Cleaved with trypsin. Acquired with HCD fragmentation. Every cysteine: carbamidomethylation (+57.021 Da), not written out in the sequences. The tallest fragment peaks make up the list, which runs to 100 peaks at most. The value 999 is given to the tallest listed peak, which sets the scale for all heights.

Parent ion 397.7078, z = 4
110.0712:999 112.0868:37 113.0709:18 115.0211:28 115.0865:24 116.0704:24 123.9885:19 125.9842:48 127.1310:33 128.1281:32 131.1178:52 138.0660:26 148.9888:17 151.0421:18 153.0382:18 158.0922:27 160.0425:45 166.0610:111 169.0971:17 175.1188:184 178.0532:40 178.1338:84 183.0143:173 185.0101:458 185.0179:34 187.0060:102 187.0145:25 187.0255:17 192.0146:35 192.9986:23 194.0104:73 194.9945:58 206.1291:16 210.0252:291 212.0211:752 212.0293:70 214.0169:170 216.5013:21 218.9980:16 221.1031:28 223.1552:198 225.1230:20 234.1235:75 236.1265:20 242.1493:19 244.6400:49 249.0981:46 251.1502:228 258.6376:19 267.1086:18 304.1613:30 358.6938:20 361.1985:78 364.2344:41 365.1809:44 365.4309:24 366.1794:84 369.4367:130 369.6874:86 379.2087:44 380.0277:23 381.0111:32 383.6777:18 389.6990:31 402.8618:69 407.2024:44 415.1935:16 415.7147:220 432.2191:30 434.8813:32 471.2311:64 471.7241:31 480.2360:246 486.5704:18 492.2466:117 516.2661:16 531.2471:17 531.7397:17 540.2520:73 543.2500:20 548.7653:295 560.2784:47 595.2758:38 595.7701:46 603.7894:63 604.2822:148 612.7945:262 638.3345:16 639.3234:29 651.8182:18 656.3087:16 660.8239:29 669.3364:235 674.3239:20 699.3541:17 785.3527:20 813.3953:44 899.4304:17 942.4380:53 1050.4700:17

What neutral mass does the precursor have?
Neutral mass: 1586.802 Da; formula: (m/z − 1.00728) × 4.

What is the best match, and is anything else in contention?
1) LHLQHENRQQER - 99%

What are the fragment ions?
imm(H) at 110.0712; imm(R-NH3) at 112.0868; y1-NH3 at 158.0922; y1 at 175.1188; a2 at 223.1552; internal LQ at 242.1493; internal HE-H2O at 249.0981; b2 at 251.1502; internal HE at 267.1086; y2 at 304.1613; y5^2 at 358.6938; b3 at 364.2344; y8^3 at 366.1794; y11^4 at 369.4367; y11^4 M+1 at 369.6874; internal HLQ at 379.2087; y6-NH3^2 at 407.2024; y3-NH3 at 415.1935; y6^2 at 415.7147; y3 at 432.2191; y7-H2O^2 at 471.2311; y7-NH3^2 at 471.7241; y7^2 at 480.2360; y11^3 at 492.2466; internal HLQH at 516.2661; y8-NH3^2 at 540.2520; y4-NH3 at 543.2500; y8^2 at 548.7653; y4 at 560.2784; y9-H2O^2 at 603.7894; y9-NH3^2 at 604.2822; y9^2 at 612.7945; y10-NH3^2 at 660.8239; y10^2 at 669.3364; y5-NH3 at 699.3541; y6-NH3 at 813.3953; y7-NH3 at 942.4380